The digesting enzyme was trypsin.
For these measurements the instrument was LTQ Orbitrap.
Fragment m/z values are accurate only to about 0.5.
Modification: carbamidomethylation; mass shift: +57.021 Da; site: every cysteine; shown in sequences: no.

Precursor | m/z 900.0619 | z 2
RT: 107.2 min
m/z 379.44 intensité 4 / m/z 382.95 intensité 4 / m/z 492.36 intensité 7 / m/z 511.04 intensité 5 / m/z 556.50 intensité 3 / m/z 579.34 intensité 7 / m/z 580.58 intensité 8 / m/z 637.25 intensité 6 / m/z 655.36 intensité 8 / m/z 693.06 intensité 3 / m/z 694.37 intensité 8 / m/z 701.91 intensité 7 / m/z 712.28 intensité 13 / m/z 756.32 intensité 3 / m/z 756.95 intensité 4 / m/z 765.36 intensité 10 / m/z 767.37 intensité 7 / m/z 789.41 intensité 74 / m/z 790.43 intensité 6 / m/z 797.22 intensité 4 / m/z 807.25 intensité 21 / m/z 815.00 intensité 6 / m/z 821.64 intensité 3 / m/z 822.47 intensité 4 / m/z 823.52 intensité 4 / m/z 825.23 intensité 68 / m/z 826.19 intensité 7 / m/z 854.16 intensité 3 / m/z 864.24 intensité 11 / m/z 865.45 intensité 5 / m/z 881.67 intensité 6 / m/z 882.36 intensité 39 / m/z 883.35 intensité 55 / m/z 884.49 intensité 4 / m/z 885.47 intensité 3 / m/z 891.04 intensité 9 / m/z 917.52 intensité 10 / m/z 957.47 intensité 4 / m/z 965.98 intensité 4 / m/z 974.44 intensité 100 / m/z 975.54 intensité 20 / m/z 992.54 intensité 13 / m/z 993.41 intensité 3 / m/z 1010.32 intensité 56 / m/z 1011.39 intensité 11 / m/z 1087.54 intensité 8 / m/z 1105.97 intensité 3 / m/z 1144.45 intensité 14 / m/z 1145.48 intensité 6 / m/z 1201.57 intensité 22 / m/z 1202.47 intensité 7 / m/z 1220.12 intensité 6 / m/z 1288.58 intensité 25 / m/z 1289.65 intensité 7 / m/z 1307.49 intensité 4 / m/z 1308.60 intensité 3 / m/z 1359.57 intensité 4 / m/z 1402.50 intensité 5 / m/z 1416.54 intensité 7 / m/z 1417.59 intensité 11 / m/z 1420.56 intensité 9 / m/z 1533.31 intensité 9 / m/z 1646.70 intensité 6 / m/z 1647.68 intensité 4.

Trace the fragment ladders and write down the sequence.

Neutral precursor mass: 1798.109 Da, from m/z 900.0619 at charge 2+.

y ions, from the C-terminus, starting at water plus a proton (19.018):
y(n) 492.36: +473.34 = an open gap
y(n) 579.34: +86.98 = S
y(n) 789.41: +210.07 = possibly L/I + P
y(n) 917.52: +128.11 = K/Q
y(n) 974.44: +56.92 = G
y(n) 1087.54: +113.10 = L/I
y(n) 1144.45: +56.91 = G
y(n) 1201.57: +57.12 = G
y(n) 1288.58: +87.01 = S
y(n) 1359.57: +70.99 = A
y(n) 1416.54: +56.97 = G
Between the last y ion and the whole peptide (MH+): 382.58 = an open gap

The b-ion series, read from the N-terminus, with a start of 1.007 (one proton):
b(n) 382.95: +381.94 = an open gap
b(n) 511.04: +128.09 = possibly K/Q, or A + G
b(n) 655.36: +144.32 = possibly G + S
b(n) 712.28: +56.92 = G
b(n) 825.23: +112.95 = L/I
b(n) 882.36: +57.13 = G
b(n) 1010.32: +127.96 = K/Q
b(n) 1307.49: +297.17 = possibly C(+57.02) + H
b(n) 1420.56: +113.07 = L/I
b(n) 1646.70: +226.14 = possibly E + P, or L/I + L/I
Between the last b ion and the whole peptide (MH+ - H2O): 134.41 = an open gap

That gives {381.94}GASGGLG(K/Q){210.07}SL{226.14}{134.41}; these steps do not settle the rest. Each L may be isoleucine.

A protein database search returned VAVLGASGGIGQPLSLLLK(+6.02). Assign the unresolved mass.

Gap 381.94 -> VAVL (382.258)
Gap 210.07 -> PL (210.137)
Gap 226.14 -> LL (226.168)
Gap 134.41 -> K(+6.02) (134.115)
Calculated mass 1798.102 Da; observed 1798.109 Da.

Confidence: very high, 99%
Identified fragments: [(382.95, "b4"), (492.36, "y4"), (511.04, "b6"), (579.34, "y5"), (637.25, "b8-18"), (655.36, "b8"), (694.37, "b9-18"), (712.28, "b9"), (765.36, "y16^2"), (789.41, "y7"), (790.43, "y7 iso1"), (797.22, "a10"), (807.25, "b10-18"), (815.00, "y17^2"), (825.23, "b10"), (826.19, "b10 iso1"), (864.24, "b11-18"), (882.36, "b11"), (891.04, "p-18^2"), (917.52, "y8"), (957.47, "y9-17"), (974.44, "y9"), (975.54, "y9 iso1"), (992.54, "b12-18"), (1010.32, "b12"), (1011.39, "b12 iso1"), (1087.54, "y10"), (1144.45, "y11"), (1145.48, "y11 iso1"), (1201.57, "y12"), (1288.58, "y13"), (1307.49, "b15"), (1308.60, "b15 iso1"), (1359.57, "y14"), (1402.50, "b16-18"), (1416.54, "y15"), (1420.56, "b16"), (1646.70, "b18"), (1647.68, "b18 iso1")]